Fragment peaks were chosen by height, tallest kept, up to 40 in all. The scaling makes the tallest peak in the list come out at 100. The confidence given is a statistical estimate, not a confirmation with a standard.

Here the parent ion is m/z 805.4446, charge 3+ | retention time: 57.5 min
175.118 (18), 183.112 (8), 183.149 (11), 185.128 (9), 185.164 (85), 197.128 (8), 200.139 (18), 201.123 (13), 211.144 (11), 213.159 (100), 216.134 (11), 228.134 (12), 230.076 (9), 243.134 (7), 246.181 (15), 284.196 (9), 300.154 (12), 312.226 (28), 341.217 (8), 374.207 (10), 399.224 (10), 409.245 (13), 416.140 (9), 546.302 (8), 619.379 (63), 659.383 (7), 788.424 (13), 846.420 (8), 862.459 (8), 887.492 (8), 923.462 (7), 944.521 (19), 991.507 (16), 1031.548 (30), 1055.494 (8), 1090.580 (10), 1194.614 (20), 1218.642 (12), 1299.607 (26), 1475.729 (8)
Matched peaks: {"183.112": "IS-H2O internal", "183.149": "PL-CO internal", "185.128": "LA internal", "185.164": "a2", "201.123": "IS internal", "211.144": "PL internal", "213.159": "b2", "216.134": "SK internal", "228.134": "GAV internal", "246.181": "y2", "284.196": "VLA internal", "300.154": "LAD internal", "312.226": "b3", "374.207": "PLY internal", "399.224": "VLAD internal", "409.245": "y3", "619.379": "y5", "862.459": "y7", "991.507": "y8", "1090.580": "y9", "1218.642": "y11", "1475.729": "y13"}
Proposed peptides: {"VIVLADISKEQGAVEQDPLYVK": "90%"}
Modifications: none
Molecular formula: C109H180N26O35
Intensity explained: 67%
Taxon: Phaeodactylum tricornutum
Observed mass: 2413.312 Da
Order not shown by the fragments: V1-I2, L4-K9, E10-Q11, G12-A13, Q16-D17, P18-L19, V21-K22

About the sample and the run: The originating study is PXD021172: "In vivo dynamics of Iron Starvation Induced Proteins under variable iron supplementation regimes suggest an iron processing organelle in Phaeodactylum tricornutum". Sample origin: Phaeodactylum tricornutum. Conditions of this sample: material: cells. The protease here was trypsin. Instrument for these spectra: Q Exactive Plus.